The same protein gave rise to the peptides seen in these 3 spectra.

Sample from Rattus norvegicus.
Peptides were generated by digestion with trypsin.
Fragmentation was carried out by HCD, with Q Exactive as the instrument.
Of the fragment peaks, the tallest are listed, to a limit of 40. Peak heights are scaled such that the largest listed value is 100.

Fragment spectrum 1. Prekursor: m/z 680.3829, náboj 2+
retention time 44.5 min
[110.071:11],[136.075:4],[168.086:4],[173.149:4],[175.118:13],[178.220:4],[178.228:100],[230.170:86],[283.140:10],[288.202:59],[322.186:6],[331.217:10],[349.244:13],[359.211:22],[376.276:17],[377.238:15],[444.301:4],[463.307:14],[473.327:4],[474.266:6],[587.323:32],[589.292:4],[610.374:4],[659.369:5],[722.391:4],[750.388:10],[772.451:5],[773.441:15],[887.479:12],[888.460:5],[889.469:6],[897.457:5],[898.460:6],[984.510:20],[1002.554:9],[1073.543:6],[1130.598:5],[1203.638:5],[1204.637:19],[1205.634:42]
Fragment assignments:
376.276 y1
463.307 y2
610.374 y3
773.441 y4
888.460 y5
359.211 b1
587.323 b3
750.388 b4
897.457 b5
984.510 y6-17
331.217 a1
444.301 a2
722.391 a4
136.075 imm. Y
230.170 tag ion
Proposed peptides:
  (+229.16)-ELDYFSK(+229.16) (prob. 99%)

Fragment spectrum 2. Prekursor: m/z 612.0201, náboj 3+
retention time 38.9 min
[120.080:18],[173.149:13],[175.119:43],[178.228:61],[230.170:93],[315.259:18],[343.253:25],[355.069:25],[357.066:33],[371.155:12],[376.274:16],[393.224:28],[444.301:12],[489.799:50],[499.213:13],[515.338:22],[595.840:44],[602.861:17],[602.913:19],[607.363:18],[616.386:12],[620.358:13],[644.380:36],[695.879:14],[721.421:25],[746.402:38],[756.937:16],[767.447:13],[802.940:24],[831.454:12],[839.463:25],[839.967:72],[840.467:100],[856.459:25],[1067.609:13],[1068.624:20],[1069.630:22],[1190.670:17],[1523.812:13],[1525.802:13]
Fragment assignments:
175.119 y1
393.224 y3
489.799 y6^2
1190.670 y8
595.840 y8^2
695.879 y10^2
746.402 y11^2
343.253 b1
444.301 b2
515.338 b3
644.380 b4
856.459 b6
607.363 b7^2
721.421 b9^2
756.937 b10^2
315.259 a1
616.386 a4
120.080 imm. F
230.170 tag ion
Proposed peptides:
  (+229.16)-ITAEPDK(+229.16)VEAFR (prob. 99%)

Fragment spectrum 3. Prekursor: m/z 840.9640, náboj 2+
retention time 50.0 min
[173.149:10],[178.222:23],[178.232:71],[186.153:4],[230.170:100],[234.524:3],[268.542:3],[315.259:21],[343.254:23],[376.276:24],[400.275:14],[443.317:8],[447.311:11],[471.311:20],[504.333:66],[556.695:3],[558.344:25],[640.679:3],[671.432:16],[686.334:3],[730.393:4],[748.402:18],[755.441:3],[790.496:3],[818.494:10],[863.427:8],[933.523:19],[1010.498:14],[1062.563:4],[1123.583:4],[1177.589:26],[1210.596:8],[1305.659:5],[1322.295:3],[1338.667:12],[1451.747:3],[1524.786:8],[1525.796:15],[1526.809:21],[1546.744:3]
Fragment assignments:
376.276 y1
447.311 y2
504.333 y3
748.402 y5
863.427 y6
1010.498 y7
1123.583 y8
1338.667 y11
343.254 b1
400.275 b2
471.311 b3
558.344 b4
671.432 b5
818.494 b6
933.523 b7
1062.563 b8
1177.589 b9
1305.659 b11
730.393 y5-18
315.259 a1
443.317 a3
790.496 a6
230.170 tag ion
Proposed peptides:
  (+229.16)-IGASLFDEDGAK(+229.16) (prob. 99%)

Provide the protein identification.
Phosphoglycerate kinase (Pgk2, Q5XIV1).

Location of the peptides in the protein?
ITAEPDKVEAFR (140-151), ELDYFSK (193-199), IGASLFDEDGAK (253-264).

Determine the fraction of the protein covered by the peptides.
They cover 7% of the protein, 31 of its 417 residues.